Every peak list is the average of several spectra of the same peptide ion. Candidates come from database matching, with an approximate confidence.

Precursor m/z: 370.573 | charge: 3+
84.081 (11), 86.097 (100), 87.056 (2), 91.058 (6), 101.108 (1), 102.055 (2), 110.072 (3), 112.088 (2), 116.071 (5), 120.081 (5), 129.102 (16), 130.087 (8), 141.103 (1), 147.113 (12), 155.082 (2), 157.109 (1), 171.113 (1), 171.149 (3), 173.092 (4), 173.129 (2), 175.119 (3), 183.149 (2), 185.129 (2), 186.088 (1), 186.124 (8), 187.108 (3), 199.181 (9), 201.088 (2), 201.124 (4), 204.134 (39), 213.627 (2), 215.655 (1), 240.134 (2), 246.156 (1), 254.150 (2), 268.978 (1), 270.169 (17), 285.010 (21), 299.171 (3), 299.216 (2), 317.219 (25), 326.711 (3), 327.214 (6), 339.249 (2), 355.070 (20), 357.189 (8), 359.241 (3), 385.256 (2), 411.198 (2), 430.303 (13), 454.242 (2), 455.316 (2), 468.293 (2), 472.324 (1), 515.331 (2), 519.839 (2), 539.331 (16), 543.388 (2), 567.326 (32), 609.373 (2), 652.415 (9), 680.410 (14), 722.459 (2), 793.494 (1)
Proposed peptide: AERPLIILGK
Estimated probability: 99%
Chemical formula: C51H92N14O13; Theoretical neutral mass: 1108.6968 Da; Intensity explained: 69%; Backbone bonds with an ion: 9 of 9; Organism: Escherichia coli; Order not fixed by the main ion series: none
Marked peaks: 147.113 is y1, 204.134 is y2, 317.219 is y3, 430.303 is y4, 215.655 is y4++, 543.388 is y5, 455.316 is y8++, 519.839 is y9++, 201.088 is b2, 357.189 is b3, 454.242 is b4, 567.326 is b5, 680.410 is b6, 793.494 is b7, 129.102 is y1-H2O, 130.087 is y1-NH3, 186.124 is y2-H2O, 187.108 is y2-NH3, 173.092 is a2, 539.331 is a5, 652.415 is a6, 171.113 is LG internal, 84.081 is Imm-K-NH3, 86.097 is Imm-L/I, 101.108 is Imm-K, 102.055 is Imm-E, 112.088 is Imm-R-NH3

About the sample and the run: organism=Escherichia coli. Fragmentation = HCD.